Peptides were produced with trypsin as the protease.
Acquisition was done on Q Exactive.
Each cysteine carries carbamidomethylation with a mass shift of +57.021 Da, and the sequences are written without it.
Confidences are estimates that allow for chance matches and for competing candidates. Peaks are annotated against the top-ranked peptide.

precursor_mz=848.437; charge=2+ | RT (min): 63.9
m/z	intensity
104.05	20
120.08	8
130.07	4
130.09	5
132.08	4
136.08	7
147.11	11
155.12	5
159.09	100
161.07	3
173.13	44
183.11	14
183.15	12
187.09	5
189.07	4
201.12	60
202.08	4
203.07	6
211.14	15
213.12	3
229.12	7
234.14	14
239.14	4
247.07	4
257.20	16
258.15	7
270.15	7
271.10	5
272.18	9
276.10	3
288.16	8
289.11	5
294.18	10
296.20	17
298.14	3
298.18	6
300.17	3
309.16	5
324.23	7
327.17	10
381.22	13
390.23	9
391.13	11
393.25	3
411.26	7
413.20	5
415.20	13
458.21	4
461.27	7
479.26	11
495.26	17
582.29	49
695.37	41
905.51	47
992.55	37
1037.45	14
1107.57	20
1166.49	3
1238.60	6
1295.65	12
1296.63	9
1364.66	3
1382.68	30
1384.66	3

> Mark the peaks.
147.11 (y(1) +K), 294.18 (y(2) +F), 381.22 (y(3) +S), 495.26 (y(4) +N), 582.29 (y(5) +S), 695.37 (y(6) +L), 905.51 (y(8) +PI), 992.55 (y(9) +S), 1107.57 (y(10) +D), 1238.60 (y(11) +M), 1295.65 (y(12) +G), 1382.68 (y(13) +S), 201.12 (b(2) +LS), 130.09 (y(1)-NH3), 1364.66 (y(13)-H2O), 183.11 (b(2)-H2O), 296.20 (b(3)-H2O), 173.13 (a(2)), 161.07 (int GM-CO), 183.15 (int PI-CO), 189.07 (int GM), 202.08 (int SN), 203.07 (int DS), 211.14 (int PI), 247.07 (int MD), 258.15 (int LSG), 270.15 (int SLS-H2O), 271.10 (int SNS-H2O), 276.10 (int SGM), 288.16 (int SLS), 289.11 (int SNS), 298.18 (int SPI), 324.23 (int PIL), 391.13 (int SGMD), 411.26 (int SPIL), 104.05 (imm. M), 120.08 (imm. F)

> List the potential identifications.
LSLSGMDSPILSNSFK
How sure: 0.99

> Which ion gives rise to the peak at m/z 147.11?
Peak at m/z 147.11, assigned y(1): the last residue (K), charge 1+.

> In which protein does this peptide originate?
TRAP transporter substrate-binding protein DctP (FUT82_07170, A0AAE6ITT1, Treponema phagedenis), residues 174 to 189; the same sequence is also encoded elsewhere (other genes: 1).

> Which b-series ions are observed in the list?
b2.